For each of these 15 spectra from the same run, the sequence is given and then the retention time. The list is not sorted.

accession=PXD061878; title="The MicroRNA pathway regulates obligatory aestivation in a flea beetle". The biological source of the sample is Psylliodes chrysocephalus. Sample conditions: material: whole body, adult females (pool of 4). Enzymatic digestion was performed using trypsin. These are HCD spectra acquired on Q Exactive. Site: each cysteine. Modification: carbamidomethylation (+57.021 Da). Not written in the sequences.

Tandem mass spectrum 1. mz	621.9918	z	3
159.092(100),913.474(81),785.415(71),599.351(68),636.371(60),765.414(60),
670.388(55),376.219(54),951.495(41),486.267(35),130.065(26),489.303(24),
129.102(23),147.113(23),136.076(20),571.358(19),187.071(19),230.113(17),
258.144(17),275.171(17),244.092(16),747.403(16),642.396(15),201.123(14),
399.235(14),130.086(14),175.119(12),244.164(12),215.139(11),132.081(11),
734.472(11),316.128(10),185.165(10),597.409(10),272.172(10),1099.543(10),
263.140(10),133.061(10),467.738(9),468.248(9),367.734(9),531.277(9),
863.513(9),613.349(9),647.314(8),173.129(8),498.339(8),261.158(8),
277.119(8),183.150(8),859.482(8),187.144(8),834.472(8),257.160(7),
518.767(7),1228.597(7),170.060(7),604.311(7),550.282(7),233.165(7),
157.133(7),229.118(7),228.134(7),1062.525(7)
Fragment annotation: 147.113 is y1, 275.171 is y2, 376.219 is y3, 489.303 is y4, 636.371 is y5, 765.414 is y6, 951.495 is y7, 399.235 is b3, 486.267 is b4, 599.351 is b5, 670.388 is b6, 785.415 is b7, 913.474 is b8, 1099.543 is b9, 550.282 is b9^2, 1228.597 is b10, 129.102 is y1-18, 130.086 is y1-17, 257.160 is y2-18, 258.144 is y2-17, 747.403 is y6-18, 467.738 is y7-17^2, 1062.525 is y8-17, 531.277 is y8-18^2, 571.358 is a5, 642.396 is a6, 173.129 is int. SI-28, 187.071 is int. AD, 187.144 is int. LT-28, 201.123 is int. SI, 215.139 is int. LT, 230.113 is int. TQ, 233.165 is int. FL-28, 244.092 is int. DQ, 261.158 is int. FL, 277.119 is int. EF, 316.128 is int. WE, 159.092 is immonium W
Best hit: RLESIADQWEFLTQK
Estimated probability: 0.99
Other possibilities: none in contention
Eluted at 57.6 min

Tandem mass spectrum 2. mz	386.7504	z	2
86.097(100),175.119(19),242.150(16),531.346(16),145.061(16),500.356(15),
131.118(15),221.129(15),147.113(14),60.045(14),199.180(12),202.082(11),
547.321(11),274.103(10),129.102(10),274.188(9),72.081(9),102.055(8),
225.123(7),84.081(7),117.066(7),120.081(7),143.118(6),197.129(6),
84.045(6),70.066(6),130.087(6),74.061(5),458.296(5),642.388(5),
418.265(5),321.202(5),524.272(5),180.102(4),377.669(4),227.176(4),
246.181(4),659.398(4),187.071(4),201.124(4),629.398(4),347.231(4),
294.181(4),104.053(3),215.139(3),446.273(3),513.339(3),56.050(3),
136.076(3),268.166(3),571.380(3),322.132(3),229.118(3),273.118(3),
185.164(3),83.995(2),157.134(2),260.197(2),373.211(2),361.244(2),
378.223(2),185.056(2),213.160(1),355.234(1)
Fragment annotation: 147.113 is y1, 246.181 is y2, 347.231 is y3, 418.265 is y4, 531.346 is y5, 242.150 is b2, 355.234 is b3, 129.102 is y1-18, 130.087 is y1-17, 201.124 is y4-17^2, 513.339 is y5-18, 642.388 is y6-17, 321.202 is y6-18^2, 225.123 is b2-17, 72.081 is immonium V, 74.061 is immonium T, 84.045 is immonium Q-17, 84.081 is immonium K-17, 86.097 is immonium L/I
Best hit: LQIATVK
Estimated probability: 0.99
Other possibilities: none in contention
Eluted at 22.3 min

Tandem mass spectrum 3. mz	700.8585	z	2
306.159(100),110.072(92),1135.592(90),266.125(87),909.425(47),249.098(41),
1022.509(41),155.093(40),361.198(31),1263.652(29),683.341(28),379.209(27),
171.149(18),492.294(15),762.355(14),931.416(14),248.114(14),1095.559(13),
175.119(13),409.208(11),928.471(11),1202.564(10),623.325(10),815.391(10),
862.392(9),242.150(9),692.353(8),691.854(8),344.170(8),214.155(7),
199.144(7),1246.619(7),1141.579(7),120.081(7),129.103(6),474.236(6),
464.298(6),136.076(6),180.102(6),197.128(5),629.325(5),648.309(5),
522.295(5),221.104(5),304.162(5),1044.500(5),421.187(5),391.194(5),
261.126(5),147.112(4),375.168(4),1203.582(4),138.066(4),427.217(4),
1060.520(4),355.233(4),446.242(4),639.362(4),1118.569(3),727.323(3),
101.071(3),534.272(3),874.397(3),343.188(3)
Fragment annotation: 175.119 is y1, 306.159 is y2, 421.187 is y3, 534.272 is y4, 648.309 is y5, 762.355 is y6, 909.425 is y7, 1022.509 is y8, 1135.592 is y9, 1263.652 is y10, 266.125 is b2, 379.209 is b3, 492.294 is b4, 639.362 is b5, 1095.559 is b9, 1118.569 is y9-17, 1246.619 is y10-17, 623.325 is y10-18^2, 248.114 is b2-18, 249.098 is b2-17, 361.198 is b3-18, 464.298 is a4, 691.854 is parent-18^2, 214.155 is int. QL-28, 242.150 is int. QL, 355.233 is int. QLI, 101.071 is immonium Q, 110.072 is immonium H, 120.081 is immonium F, 692.353 is parent-18^2 M+1
Best hit: HQLIFNNLDMR
Estimated probability: 0.99
Other possibilities: none in contention
Eluted at 37.4 min

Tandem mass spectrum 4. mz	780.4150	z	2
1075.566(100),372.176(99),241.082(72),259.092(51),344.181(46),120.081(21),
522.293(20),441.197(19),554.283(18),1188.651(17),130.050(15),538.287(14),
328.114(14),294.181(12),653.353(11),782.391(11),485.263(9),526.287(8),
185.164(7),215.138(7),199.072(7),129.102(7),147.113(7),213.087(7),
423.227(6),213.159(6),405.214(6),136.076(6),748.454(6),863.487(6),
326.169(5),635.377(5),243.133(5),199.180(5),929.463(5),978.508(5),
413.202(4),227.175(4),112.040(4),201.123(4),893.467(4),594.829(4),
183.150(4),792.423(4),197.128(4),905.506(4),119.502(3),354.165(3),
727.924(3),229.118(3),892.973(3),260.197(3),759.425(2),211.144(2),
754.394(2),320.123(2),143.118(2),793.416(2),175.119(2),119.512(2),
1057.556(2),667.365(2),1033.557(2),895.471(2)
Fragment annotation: 147.113 is y1, 294.181 is y2, 423.227 is y3, 522.293 is y4, 635.377 is y5, 748.454 is y6, 863.487 is y7, 978.508 is y8, 1075.566 is y9, 538.287 is y9^2, 1188.651 is y10, 594.829 is y10^2, 130.050 is b1, 259.092 is b2, 372.176 is b3, 485.263 is b4, 129.102 is y1-18, 405.214 is y3-18, 1057.556 is y9-18, 241.082 is b2-18, 354.165 is b3-18, 344.181 is a3, 183.150 is int. LP-28, 185.164 is int. IV-28, 199.180 is int. IL-28, 201.123 is int. DL-28, 211.144 is int. LP, 213.087 is int. PD, 213.159 is int. IV, 215.138 is int. EI-28, 227.175 is int. IL, 229.118 is int. DL, 243.133 is int. EI, 326.169 is int. LPD, 328.114 is int. PDD, 441.197 is int. LPDD, 554.283 is int. PDDLI, 653.353 is int. PDDLIV, 120.081 is immonium F
Best hit: [+42.0106]-SEILPDDLIVEFK
Estimated probability: 0.99
Other possibilities: none in contention
Eluted at 89.6 min

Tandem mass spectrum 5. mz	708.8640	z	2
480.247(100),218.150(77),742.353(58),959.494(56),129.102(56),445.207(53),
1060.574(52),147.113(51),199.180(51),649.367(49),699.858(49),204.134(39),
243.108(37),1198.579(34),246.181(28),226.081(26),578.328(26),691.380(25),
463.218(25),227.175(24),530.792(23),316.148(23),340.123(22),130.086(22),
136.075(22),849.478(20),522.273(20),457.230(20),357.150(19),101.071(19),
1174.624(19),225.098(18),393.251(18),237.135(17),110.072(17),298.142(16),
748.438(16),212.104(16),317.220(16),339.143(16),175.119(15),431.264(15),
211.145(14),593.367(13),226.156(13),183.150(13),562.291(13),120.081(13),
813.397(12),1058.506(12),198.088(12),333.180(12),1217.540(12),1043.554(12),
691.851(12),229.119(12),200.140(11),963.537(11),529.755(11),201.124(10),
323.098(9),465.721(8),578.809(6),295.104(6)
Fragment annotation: 147.113 is y1, 204.134 is y2, 317.220 is y3, 431.264 is y4, 578.328 is y5, 649.367 is y6, 748.438 is y7, 849.478 is y8, 963.537 is y9, 1060.574 is y10, 530.792 is y10^2, 1174.624 is y11, 243.108 is b2, 357.150 is b3, 129.102 is y1-18, 130.086 is y1-17, 1043.554 is y10-17, 522.273 is y10-17^2, 578.809 is y11-18^2, 225.098 is b2-18, 226.081 is b2-17, 339.143 is b3-18, 340.123 is b3-17, 101.071 is a1, 699.858 is parent-18^2, 120.081 is immonium F
Best hit: QNNPNTVAFNLGK
Estimated probability: 0.99
Other possibilities: none in contention
Eluted at 32.0 min

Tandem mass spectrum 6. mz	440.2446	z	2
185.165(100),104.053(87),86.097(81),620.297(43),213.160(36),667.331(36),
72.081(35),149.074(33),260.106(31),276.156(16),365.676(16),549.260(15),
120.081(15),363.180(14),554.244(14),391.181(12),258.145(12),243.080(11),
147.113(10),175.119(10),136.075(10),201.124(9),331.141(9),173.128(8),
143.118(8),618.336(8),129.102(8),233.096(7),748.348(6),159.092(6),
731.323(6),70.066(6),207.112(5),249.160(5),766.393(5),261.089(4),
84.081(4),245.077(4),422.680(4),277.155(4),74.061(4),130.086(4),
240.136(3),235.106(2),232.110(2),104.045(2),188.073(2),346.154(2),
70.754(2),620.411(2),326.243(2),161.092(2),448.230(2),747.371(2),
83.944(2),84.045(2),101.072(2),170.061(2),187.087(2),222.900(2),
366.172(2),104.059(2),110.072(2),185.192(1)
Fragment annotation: 147.113 is y1, 276.156 is y2, 391.181 is y3, 554.244 is y4, 667.331 is y5, 766.393 is y6, 213.160 is b2, 326.243 is b3, 129.102 is y1-18, 130.086 is y1-17, 258.145 is y2-18, 185.165 is a2, 245.077 is int. DE, 249.160 is int. LY-28, 277.155 is int. LY, 72.081 is immonium V, 84.045 is immonium E-18, 84.081 is immonium K-17, 86.097 is immonium L/I, 136.075 is immonium Y
Best hit: LVLYDEK
Estimated probability: 0.99
Other possibilities: none in contention
Likely also present: MQAWGMR, 2+, precursor 440.20. Ions: 175.119 is y1, 260.106 is b2, 331.141 is b3, 363.180 is y3, 549.260 is y4, 620.297 is y5
Eluted at 25.9 min

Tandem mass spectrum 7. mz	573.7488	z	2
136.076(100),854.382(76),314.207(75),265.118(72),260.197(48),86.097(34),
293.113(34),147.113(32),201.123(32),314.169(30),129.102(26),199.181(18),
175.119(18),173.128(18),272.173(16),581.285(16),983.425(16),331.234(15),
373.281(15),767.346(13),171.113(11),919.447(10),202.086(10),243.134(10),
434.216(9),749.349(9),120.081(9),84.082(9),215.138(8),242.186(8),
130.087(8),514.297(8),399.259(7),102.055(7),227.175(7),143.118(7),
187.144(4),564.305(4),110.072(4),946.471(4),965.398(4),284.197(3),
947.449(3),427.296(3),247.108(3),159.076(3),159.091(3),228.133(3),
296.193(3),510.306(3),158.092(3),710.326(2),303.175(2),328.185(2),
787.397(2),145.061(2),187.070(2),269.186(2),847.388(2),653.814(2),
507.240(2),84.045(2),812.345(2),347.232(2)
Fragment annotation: 175.119 is y1, 303.175 is y2, 434.216 is y3, 581.285 is y4, 710.326 is y5, 767.346 is y6, 854.382 is y7, 983.425 is y8, 293.113 is b2, 158.092 is y1-17, 749.349 is y6-18, 965.398 is y8-18, 265.118 is a2, 145.061 is int. SG, 159.076 is int. GE-28, 187.070 is int. GE, 84.045 is immonium E-18, 102.055 is immonium E, 120.081 is immonium F, 136.076 is immonium Y
Best hit: YESGEFMQR
Estimated probability: 0.99
Other possibilities: none in contention
Eluted at 22.9 min

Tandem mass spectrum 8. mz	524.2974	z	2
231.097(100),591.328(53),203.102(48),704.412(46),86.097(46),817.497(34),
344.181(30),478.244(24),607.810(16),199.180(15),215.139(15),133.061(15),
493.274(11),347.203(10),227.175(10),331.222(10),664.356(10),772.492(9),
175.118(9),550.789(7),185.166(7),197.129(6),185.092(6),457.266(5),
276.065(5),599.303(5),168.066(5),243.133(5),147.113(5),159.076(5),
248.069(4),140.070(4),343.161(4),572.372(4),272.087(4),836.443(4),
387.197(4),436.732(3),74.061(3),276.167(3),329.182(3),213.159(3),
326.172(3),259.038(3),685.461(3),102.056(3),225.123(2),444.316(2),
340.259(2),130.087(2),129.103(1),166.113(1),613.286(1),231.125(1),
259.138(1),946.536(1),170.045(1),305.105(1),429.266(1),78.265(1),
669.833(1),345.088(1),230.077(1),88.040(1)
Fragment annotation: 175.118 is y1, 276.167 is y2, 347.203 is y3, 478.244 is y4, 591.328 is y5, 704.412 is y6, 817.497 is y7, 946.536 is y8, 231.097 is b2, 344.181 is b3, 457.266 is b4, 259.138 is y2-17, 326.172 is b3-18, 74.061 is a1, 203.102 is a2, 199.180 is int. II-28, 215.139 is int. EI-28, 225.123 is int. EI-18, 227.175 is int. II, 243.133 is int. EI, 340.259 is int. III, 86.097 is immonium L/I, 102.056 is immonium E
Best hit: TEIIIMATR
Estimated probability: 0.99
Other possibilities: none in contention
Likely also present: DCSIQIAIK, 2+, precursor 524.28. Ions: 147.113 is y1, 276.065 is b2, 444.316 is y4, 572.372 is y5, 685.461 is y6, 772.492 is y7
Eluted at 38.4 min

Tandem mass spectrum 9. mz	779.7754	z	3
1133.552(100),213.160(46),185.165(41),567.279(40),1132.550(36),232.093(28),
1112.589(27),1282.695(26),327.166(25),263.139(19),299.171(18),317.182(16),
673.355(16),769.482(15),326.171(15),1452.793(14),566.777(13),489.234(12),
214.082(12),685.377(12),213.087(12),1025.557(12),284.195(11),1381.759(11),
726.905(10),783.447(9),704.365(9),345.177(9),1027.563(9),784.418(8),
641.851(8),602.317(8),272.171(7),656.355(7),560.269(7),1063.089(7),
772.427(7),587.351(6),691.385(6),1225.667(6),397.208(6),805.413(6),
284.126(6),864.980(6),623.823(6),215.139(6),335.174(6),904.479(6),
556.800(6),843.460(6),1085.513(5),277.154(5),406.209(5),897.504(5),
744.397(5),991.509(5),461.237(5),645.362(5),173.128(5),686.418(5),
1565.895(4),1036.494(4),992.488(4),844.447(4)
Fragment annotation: 335.174 is y3, 406.209 is y4, 656.355 is y6, 784.418 is y7, 897.504 is y8, 1025.557 is y10, 1112.589 is y11, 556.800 is y11^2, 1225.667 is y12, 1282.695 is y13, 641.851 is y13^2, 1381.759 is y14, 691.385 is y14^2, 1452.793 is y15, 726.905 is y15^2, 1565.895 is y16, 783.447 is y16^2, 864.980 is y17^2, 1027.563 is y20^2, 685.377 is y20^3, 1063.089 is y21^2, 213.160 is b2, 284.195 is b3, 772.427 is b7, 185.165 is a2, 284.126 is int. APD, 326.171 is int. PDL, 397.208 is int. APDL, 489.234 is int. PDLY, 602.317 is int. PDLYI, 673.355 is int. PDLYIA
Best hit: IVAPDLYIAVGISGAIQHLAGMK
Estimated probability: 0.99
Other possibilities: none in contention
Eluted at 84.7 min

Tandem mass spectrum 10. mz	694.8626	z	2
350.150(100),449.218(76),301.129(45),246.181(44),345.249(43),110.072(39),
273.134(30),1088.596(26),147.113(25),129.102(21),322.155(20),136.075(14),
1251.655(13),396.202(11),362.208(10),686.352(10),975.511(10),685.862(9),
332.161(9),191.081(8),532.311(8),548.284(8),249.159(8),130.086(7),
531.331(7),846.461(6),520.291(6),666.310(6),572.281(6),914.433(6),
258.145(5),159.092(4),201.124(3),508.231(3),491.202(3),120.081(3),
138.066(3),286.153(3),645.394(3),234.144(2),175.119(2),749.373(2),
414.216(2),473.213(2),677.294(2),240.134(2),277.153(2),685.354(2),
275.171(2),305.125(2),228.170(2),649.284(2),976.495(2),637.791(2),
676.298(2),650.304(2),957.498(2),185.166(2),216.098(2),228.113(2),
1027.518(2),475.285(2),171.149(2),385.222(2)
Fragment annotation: 147.113 is y1, 275.171 is y2, 362.208 is y3, 475.285 is y4, 532.311 is y5, 645.394 is y6, 846.461 is y8, 975.511 is y9, 1088.596 is y10, 1251.655 is y11, 301.129 is b2, 414.216 is b3, 914.433 is b8, 1027.518 is b9, 129.102 is y1-18, 130.086 is y1-17, 258.145 is y2-17, 957.498 is y9-18, 396.202 is b3-18, 273.134 is a2, 685.862 is parent-18^2, 686.352 is parent-17^2, 201.124 is int. LS, 216.098 is int. SQ, 249.159 is int. YL-28, 277.153 is int. YL, 110.072 is immonium H, 136.075 is immonium Y
Best hit: HYLESNLGLSQK
Estimated probability: 0.99
Other possibilities: none in contention
Eluted at 25.7 min

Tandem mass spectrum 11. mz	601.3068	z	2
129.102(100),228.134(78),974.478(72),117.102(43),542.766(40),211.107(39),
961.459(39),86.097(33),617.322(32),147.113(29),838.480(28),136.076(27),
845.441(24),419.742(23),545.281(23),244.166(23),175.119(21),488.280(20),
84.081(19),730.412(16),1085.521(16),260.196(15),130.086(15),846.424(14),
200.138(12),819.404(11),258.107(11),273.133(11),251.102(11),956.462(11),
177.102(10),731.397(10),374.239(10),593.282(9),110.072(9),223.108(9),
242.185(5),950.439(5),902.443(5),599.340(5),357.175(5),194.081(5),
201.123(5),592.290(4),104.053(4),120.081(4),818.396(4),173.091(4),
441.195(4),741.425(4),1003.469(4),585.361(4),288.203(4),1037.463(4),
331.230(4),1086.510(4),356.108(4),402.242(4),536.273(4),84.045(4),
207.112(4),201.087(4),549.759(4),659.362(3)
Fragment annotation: 147.113 is y1, 260.196 is y2, 374.239 is y3, 488.280 is y4, 617.322 is y5, 730.412 is y6, 845.441 is y7, 974.478 is y8, 228.134 is b2, 357.175 is b3, 129.102 is y1-18, 130.086 is y1-17, 242.185 is y2-18, 956.462 is y8-18, 1085.521 is y9-17, 542.766 is y9-18^2, 211.107 is b2-17, 200.138 is a2, 592.290 is parent-18^2, 258.107 is int. QE, 84.045 is immonium E-18, 84.081 is immonium K-17, 86.097 is immonium L/I
Best hit: VQEDIENNLK
Estimated probability: 0.99
Other possibilities: none in contention
Eluted at 22.2 min

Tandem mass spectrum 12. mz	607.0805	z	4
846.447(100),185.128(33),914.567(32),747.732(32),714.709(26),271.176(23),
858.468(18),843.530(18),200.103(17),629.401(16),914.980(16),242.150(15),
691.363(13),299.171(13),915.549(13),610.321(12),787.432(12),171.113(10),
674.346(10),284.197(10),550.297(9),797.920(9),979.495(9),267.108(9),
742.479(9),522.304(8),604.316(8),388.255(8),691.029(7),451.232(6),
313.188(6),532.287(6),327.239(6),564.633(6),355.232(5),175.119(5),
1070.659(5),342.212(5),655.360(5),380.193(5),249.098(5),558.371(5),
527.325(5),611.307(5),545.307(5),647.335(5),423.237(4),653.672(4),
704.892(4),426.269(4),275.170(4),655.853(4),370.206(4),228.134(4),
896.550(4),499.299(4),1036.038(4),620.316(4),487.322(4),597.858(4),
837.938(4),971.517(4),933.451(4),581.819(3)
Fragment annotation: 175.119 is y1, 620.316 is y5, 532.287 is y9^2, 581.819 is y10^2, 655.360 is y11^2, 704.892 is y12^2, 797.920 is y14^2, 846.447 is y15^2, 564.633 is y15^3, 914.980 is y16^2, 610.321 is y16^3, 979.495 is y17^2, 1036.038 is y18^2, 691.029 is y18^3, 714.709 is y19^3, 747.732 is y20^3, 185.128 is b2, 284.197 is b3, 355.232 is b4, 933.451 is y8-17, 837.938 is y15-17^2, 327.239 is a4, 171.113 is int. VA, 249.098 is int. EH-18, 267.108 is int. EH, 380.193 is int. IEH, 451.232 is int. AIEH, 691.363 is y18^3 M+1
Best hit: AIVAIEHPGEVFVISSRPYGQR
Estimated probability: 0.99
Other possibilities: none in contention
Eluted at 45.8 min

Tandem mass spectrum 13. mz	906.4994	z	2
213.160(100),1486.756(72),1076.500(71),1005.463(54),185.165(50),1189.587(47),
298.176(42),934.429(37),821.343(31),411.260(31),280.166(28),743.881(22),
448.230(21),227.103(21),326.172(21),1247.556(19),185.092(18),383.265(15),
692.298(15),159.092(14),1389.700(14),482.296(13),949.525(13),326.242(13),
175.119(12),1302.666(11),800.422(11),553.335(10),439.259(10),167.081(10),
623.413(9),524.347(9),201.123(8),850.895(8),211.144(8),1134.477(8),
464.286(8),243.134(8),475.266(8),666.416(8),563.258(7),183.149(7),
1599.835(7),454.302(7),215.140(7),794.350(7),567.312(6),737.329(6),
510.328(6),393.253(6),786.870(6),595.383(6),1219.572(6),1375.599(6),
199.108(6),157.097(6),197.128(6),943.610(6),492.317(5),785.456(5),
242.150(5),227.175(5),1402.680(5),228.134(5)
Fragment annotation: 175.119 is y1, 448.230 is y3, 563.258 is y4, 692.298 is y5, 821.343 is y6, 934.429 is y7, 1005.463 is y8, 1076.500 is y9, 1189.587 is y10, 1302.666 is y11, 1389.700 is y12, 1486.756 is y13, 743.881 is y13^2, 1599.835 is y14, 800.422 is y14^2, 213.160 is b2, 326.242 is b3, 510.328 is b5, 623.413 is b6, 492.317 is b5-18, 185.165 is a2, 157.097 is int. PS-28, 167.081 is int. PS-18, 183.149 is int. LP-28, 185.092 is int. PS, 201.123 is int. SL, 211.144 is int. LP, 215.140 is int. LE-28, 227.175 is int. LL, 243.134 is int. LE, 280.166 is int. LPS-18, 298.176 is int. LPS, 411.260 is int. LPSL, 482.296 is int. PSLLA, 553.335 is int. PSLLAA, 159.092 is immonium W
Best hit: LVLPSLLAALEEDSWR
Estimated probability: 0.99
Other possibilities: none in contention
Eluted at 86.3 min

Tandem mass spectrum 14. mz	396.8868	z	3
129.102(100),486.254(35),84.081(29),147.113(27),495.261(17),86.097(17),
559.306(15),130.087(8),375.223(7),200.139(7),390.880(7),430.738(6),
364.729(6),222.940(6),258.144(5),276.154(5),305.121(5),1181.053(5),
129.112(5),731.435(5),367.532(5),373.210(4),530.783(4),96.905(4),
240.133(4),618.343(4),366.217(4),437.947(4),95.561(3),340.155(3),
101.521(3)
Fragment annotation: 147.113 is y1, 276.154 is y2, 375.223 is y3, 618.343 is y5, 366.217 is y6^2, 430.738 is y7^2, 495.261 is y8^2, 559.306 is y9^2, 373.210 is y9^3, 200.139 is b2, 129.102 is y1-18, 130.087 is y1-17, 258.144 is y2-18, 486.254 is y8-18^2, 390.880 is parent-18^3, 84.081 is immonium K-17, 86.097 is immonium L/I
Best hit: AKEELDKVEK
Estimated probability: 0.99
Other possibilities: none in contention
Eluted at 14.4 min

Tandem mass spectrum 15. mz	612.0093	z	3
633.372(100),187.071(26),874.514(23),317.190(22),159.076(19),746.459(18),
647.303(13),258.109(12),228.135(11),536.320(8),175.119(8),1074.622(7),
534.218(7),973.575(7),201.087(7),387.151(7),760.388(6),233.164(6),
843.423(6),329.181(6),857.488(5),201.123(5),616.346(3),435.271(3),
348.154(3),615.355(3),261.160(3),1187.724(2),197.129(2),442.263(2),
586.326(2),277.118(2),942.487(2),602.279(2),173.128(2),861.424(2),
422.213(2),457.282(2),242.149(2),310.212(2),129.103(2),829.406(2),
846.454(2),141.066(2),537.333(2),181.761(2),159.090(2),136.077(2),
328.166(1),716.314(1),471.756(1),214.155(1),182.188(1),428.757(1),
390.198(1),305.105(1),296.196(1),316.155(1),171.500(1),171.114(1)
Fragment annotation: 175.119 is y1, 435.271 is y3, 536.320 is y4, 633.372 is y5, 317.190 is y5^2, 746.459 is y6, 874.514 is y7, 973.575 is y8, 1074.622 is y9, 1187.724 is y10, 187.071 is b2, 258.109 is b3, 387.151 is b4, 534.218 is b5, 647.303 is b6, 760.388 is b7, 615.355 is y5-18, 616.346 is y5-17, 857.488 is y7-17, 428.757 is y7-18^2, 843.423 is b8-18, 942.487 is b9-18, 159.076 is a2, 173.128 is int. TV-28, 201.087 is int. AE, 201.123 is int. TV, 214.155 is int. QI-28, 228.135 is int. VQ, 233.164 is int. FL-28, 242.149 is int. QI, 261.160 is int. FL, 277.118 is int. EF, 329.181 is int. TVQ, 348.154 is int. AEF, 442.263 is int. LTVQ
Best hit: DAAEFLLTVQIPTFIR
Estimated probability: 0.99
Other possibilities: none in contention
Eluted at 90.0 min